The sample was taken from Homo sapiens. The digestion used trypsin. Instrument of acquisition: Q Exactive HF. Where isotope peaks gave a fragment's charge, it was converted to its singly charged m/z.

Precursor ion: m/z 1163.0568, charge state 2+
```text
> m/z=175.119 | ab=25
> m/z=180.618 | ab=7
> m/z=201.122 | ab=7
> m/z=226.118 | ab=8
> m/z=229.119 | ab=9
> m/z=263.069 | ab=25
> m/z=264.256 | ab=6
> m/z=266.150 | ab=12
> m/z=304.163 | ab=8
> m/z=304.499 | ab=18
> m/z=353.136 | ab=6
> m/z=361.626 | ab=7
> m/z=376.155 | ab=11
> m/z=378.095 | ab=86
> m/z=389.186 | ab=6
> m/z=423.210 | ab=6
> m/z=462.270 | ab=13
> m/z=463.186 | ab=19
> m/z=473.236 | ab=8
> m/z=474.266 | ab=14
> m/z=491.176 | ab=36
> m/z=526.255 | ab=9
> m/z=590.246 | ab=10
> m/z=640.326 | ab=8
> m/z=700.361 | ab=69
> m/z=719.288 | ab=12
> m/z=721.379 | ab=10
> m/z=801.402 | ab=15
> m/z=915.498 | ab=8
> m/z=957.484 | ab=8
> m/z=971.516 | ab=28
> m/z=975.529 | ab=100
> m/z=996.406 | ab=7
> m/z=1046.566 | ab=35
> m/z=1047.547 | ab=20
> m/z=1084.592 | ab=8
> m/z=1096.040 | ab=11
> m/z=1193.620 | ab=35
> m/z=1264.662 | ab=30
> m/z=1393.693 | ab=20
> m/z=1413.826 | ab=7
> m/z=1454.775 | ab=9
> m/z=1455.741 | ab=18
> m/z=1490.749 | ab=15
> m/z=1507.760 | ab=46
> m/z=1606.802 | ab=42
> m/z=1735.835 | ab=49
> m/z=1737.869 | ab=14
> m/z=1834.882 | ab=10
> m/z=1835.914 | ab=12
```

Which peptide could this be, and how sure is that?
DM(ox)DLVEVNEAFAPQYLAVER, probability 0.99

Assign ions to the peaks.
  175.119 y_1
  304.163 y_2
  474.266 y_4
  975.529 y_8
  1046.566 y_9
  1193.620 y_10
  1264.662 y_11
  1393.693 y_12
  1507.760 y_13
  1606.802 y_14
  1735.835 y_15
  263.069 b_2
  378.095 b_3
  491.176 b_4
  590.246 b_5
  719.288 b_6
  1490.749 y_13-17
  463.186 a_4
  201.122 internal DL-28
  226.118 internal PQ
  229.119 internal DL
  376.155 internal M(ox)DL

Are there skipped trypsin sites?
Zero.